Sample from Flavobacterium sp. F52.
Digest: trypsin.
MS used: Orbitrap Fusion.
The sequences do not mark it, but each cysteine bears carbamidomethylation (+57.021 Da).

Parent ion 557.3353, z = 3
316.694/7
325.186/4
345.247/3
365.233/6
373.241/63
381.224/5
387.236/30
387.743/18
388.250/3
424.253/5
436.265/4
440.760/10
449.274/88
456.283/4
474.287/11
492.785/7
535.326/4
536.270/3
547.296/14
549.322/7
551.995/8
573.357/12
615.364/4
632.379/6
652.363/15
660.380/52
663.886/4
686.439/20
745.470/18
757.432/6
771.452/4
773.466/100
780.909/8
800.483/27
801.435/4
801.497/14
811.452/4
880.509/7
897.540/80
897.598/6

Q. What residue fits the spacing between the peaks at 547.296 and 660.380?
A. That is a gap of 113.084, so it matches leucine or isoleucine (L/I) (residue mass 113.084).

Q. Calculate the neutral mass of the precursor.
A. 1668.984 Da, i.e. (m/z − 1.00728) × 3.

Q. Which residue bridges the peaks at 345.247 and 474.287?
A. Gap 129.040: glutamate (E), residue mass 129.043.

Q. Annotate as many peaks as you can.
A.
- internal-IPN, 325.186
- y3, 345.247
- b6++, 387.236
- internal-PNLV, 424.253
- y8-NH3++, 440.760
- y8++, 449.274
- y4-H2O, 456.283
- y4, 474.287
- b8++, 492.785
- b4, 547.296
- b9++, 549.322
- y5, 573.357
- internal-PNLVEV, 652.363
- b5, 660.380
- y6, 686.439
- a6, 745.470
- y13++, 771.452
- b6, 773.466
- y7, 800.483
- y8-NH3, 880.509
- y8, 897.540

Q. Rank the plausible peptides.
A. KRFDLIPNLVEVVK, 99%

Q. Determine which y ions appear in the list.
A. y3, y4, y5, y6, y7, y8 and y13.

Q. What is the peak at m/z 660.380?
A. m/z 660.380: b5, the first 5 residues (KRFDL), charge 1+.

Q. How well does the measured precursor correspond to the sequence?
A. That is an error of -5.1 ppm, since the calculated m/z is 557.3382.